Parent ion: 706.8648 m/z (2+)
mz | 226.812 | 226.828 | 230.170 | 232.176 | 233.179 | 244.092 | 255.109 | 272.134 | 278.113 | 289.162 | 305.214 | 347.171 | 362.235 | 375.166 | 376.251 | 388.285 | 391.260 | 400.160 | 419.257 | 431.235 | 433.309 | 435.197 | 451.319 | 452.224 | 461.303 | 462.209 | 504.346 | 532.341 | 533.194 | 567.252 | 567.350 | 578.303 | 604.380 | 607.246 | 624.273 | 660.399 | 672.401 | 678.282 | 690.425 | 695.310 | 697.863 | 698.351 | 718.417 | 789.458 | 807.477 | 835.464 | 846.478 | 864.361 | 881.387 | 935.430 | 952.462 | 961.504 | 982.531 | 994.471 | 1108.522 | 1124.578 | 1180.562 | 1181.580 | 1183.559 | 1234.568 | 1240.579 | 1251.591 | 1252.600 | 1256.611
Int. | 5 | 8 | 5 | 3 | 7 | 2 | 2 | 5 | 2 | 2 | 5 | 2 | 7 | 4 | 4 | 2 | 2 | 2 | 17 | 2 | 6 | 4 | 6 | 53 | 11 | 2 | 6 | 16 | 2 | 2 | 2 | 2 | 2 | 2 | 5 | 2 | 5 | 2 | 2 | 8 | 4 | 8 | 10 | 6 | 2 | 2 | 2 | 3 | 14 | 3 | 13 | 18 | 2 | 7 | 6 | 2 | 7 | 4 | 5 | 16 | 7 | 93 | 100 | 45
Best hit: (tmtpro)-NIWAGDYNR (very strong, 99%)
Molecular formula: C57[13C]7H94N16[15N]2O18
Precursor mass error: -1.3 ppm
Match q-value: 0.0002
Fragment matches:
289.162,y2
452.224,y3
567.252,y4
624.273,y5
695.310,y6
881.387,y7
994.471,y8
419.257,b1
532.341,b2
718.417,b3
789.458,b4
846.478,b5
961.504,b6
1124.578,b7
272.134,y2-NH3
435.197,y3-NH3
607.246,y5-NH3
678.282,y6-NH3
864.361,y7-NH3
391.260,a1
504.346,a2
690.425,a3
697.863,prec-H2O 2+
698.351,prec-NH3 2+
244.092,internal-AGD
305.214,whole tag
Probable co-eluting peptide: (tmtpro)-GVPNYFGAQR, charge 2, m/z 706.88; its peaks: y4 431.235, b2 461.303, y5 578.303, b4 672.401, b5 835.464, y8 952.462, b6 982.531

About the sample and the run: Derived from Bdellovibrio bacteriovorus HD100. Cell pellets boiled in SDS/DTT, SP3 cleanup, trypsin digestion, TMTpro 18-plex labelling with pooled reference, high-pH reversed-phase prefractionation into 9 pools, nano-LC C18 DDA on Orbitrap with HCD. Experimental condition: strain: HD100 and K-12 MG1655; material: cell pellet; genotype: wild type; medium: Ca/HEPES buffer. Digestion of the proteins employed trypsin. Analysis was carried out on Orbitrap Fusion Lumos.